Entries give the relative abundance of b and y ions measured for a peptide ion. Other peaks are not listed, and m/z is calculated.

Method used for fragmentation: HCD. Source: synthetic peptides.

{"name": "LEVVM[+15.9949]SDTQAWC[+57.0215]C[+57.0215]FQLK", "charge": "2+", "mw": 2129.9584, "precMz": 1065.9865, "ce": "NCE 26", "ms2": {"147.113": [13, "y1"], "243.134": [62, "b2"], "260.197": [12, "y2"], "342.202": [84, "b3"], "388.255": [36, "y3"], "441.271": [52, "b4"], "535.324": [20, "y4"], "588.306": [27, "b5"], "695.354": [40, "y5"], "845.855": [20, "y13++"], "855.385": [100, "y6"], "891.413": [13, "b8"], "895.389": [56, "y14++"], "944.923": [21, "y15++"], "1019.471": [18, "b9"], "1041.464": [97, "y7"], "1090.509": [45, "b10"], "1112.502": [79, "y8"], "1240.560": [32, "y9"], "1456.635": [15, "y11"], "1543.667": [39, "y12"], "1690.702": [14, "y13"]}}

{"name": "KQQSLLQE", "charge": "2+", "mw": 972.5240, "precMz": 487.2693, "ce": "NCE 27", "ms2": {"148.060": [100, "y1"], "257.161": [4, "b2"], "276.119": [44, "y2"], "293.171": [9, "b5++"], "349.713": [13, "b6++"], "385.219": [12, "b3"], "389.203": [10, "y3"], "413.743": [18, "b7++"], "472.251": [11, "b4"], "585.336": [90, "b5"], "589.319": [6, "y5"], "698.420": [95, "b6"], "826.478": [42, "b7"]}}

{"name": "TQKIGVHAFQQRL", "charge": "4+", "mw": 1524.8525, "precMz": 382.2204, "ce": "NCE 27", "ms2": {"132.102": [100, "y1"], "230.114": [44, "b2"], "288.203": [37, "y2"], "328.187": [5, "b9+++"], "382.724": [44, "b7++"], "416.262": [100, "y3"], "418.243": [39, "b8++"], "432.923": [7, "y11+++"], "450.246": [20, "y7++"], "471.293": [7, "b4"], "491.777": [7, "b9++"], "528.291": [56, "y9++"], "544.320": [46, "y4"], "584.833": [20, "y10++"], "627.382": [5, "b6"], "691.389": [27, "y5"], "762.426": [32, "y6"], "899.485": [7, "y7"]}}

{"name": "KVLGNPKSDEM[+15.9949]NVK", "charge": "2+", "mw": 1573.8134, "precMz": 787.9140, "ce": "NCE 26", "ms2": {"228.171": [5, "b2"], "246.181": [11, "y2"], "341.255": [18, "b3"], "398.276": [8, "b4"], "507.260": [9, "y4"], "512.319": [17, "b5"], "617.790": [8, "y11++"], "636.302": [25, "y5"], "665.327": [28, "b12++"], "674.332": [100, "y12++"], "714.861": [83, "b13++"], "723.867": [59, "y13++"], "737.467": [11, "b7"], "838.361": [16, "y7"], "939.526": [26, "b9"], "1063.509": [56, "y9"], "1068.568": [6, "b10"], "1177.552": [10, "y10"], "1234.573": [16, "y11"], "1329.647": [6, "b12"], "1347.657": [10, "y12"]}}

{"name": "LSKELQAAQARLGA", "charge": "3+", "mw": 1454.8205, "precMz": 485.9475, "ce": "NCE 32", "ms2": {"147.076": [9, "y2"], "201.123": [6, "b2"], "260.160": [3, "y3"], "286.176": [2, "b5++"], "308.182": [3, "y6++"], "329.218": [2, "b3"], "343.701": [3, "y7++"], "350.205": [8, "b6++"], "385.724": [7, "b7++"], "416.262": [12, "y4"], "421.243": [2, "b8++"], "458.261": [13, "b4"], "487.299": [61, "y5"], "571.345": [8, "b5"], "598.841": [2, "b11++"], "615.357": [100, "y6"], "628.359": [7, "y12++"], "671.875": [17, "y13++"], "686.394": [48, "y7"], "699.404": [9, "b6"], "757.432": [39, "y8"], "770.441": [10, "b7"], "841.478": [3, "b8"], "885.490": [7, "y9"], "998.574": [5, "y10"], "1127.617": [4, "y11"]}}

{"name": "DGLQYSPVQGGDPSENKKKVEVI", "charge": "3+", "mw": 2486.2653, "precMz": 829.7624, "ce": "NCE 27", "ms2": {"173.056": [3, "b2"], "231.170": [1, "y2"], "286.140": [29, "b3"], "414.198": [22, "b4"], "577.262": [15, "b5"], "587.376": [3, "y5"], "635.872": [27, "y11++"], "664.294": [11, "b6"], "715.471": [2, "y6"], "721.896": [2, "y13++"], "750.407": [16, "y14++"], "814.436": [12, "y15++"], "863.970": [4, "y16++"], "912.497": [100, "y17++"], "956.013": [84, "y18++"], "1037.544": [75, "y19++"], "1101.574": [17, "y20++"], "1270.737": [11, "y11"]}}

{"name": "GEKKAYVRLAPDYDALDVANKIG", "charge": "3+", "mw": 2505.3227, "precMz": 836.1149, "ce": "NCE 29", "ms2": {"187.071": [7, "b2"], "189.123": [4, "y2"], "315.166": [4, "b3"], "317.218": [16, "y3"], "431.261": [7, "y4"], "443.261": [10, "b4"], "466.769": [3, "b8++"], "502.298": [7, "y5"], "514.298": [10, "b5"], "523.311": [3, "b9++"], "558.830": [20, "b10++"], "601.367": [7, "y6"], "607.356": [1, "b11++"], "664.870": [19, "b12++"], "677.362": [6, "b6"], "716.394": [4, "y7"], "746.401": [13, "b13++"], "776.430": [3, "b7"], "803.915": [34, "b14++"], "839.433": [44, "b15++"], "895.975": [17, "b16++"], "900.515": [6, "y9"], "915.491": [3, "y17++"], "953.489": [100, "b17++"], "997.023": [4, "y18++"], "1003.023": [47, "b18++"], "1015.542": [4, "y10"], "1032.542": [20, "y19++"], "1038.542": [47, "b19++"], "1095.563": [27, "b20++"], "1096.589": [13, "y20++"], "1116.652": [16, "b10"], "1159.611": [7, "b21++"], "1160.637": [4, "y21++"], "1178.605": [4, "y11"], "1328.732": [3, "b12"], "1390.685": [3, "y13"]}}

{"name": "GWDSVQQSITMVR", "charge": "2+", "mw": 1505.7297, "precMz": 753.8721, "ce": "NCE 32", "ms2": {"175.119": [24, "y1"], "244.108": [57, "b2"], "274.187": [10, "y2"], "359.135": [21, "b3"], "405.228": [14, "y3"], "446.167": [14, "b4"], "481.758": [2, "y8++"], "506.276": [30, "y4"], "545.235": [5, "b5"], "619.360": [14, "y5"], "673.294": [2, "b6"], "706.392": [47, "y6"], "801.353": [2, "b7"], "834.450": [53, "y7"], "962.509": [100, "y8"], "1061.577": [21, "y9"], "1148.609": [28, "y10"], "1263.636": [31, "y11"]}}

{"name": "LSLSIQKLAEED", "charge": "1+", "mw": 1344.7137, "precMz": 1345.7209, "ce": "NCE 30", "ms2": {"201.123": [14, "b2"], "401.239": [35, "b4"], "514.324": [13, "b5"], "642.382": [23, "b6"], "704.346": [55, "y6"], "770.477": [30, "b7"], "832.405": [13, "y7"], "883.561": [100, "b8"], "954.598": [47, "b9"], "1083.641": [34, "b10"], "1212.683": [19, "b11"]}}

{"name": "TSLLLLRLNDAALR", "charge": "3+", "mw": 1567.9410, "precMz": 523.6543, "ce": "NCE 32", "ms2": {"175.119": [7, "y1"], "189.087": [14, "b2"], "302.171": [7, "b3"], "359.240": [2, "y3"], "415.255": [3, "b4"], "430.277": [16, "y4"], "464.770": [7, "y8++"], "521.312": [36, "y9++"], "545.304": [2, "y5"], "577.854": [83, "y10++"], "634.396": [100, "y11++"], "659.347": [3, "y6"], "690.938": [66, "y12++"], "734.454": [24, "y13++"], "772.431": [4, "y7"]}}

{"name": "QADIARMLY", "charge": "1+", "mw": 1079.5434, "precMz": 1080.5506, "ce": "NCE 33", "ms2": {"200.103": [4, "b2"], "315.130": [14, "b3"], "428.214": [8, "b4"], "499.251": [4, "b5"], "582.307": [5, "y4"], "653.344": [7, "y5"], "655.352": [18, "b6"], "766.428": [100, "y6"], "786.393": [10, "b7"], "881.455": [9, "y7"], "899.477": [15, "b8"], "952.492": [2, "y8"]}}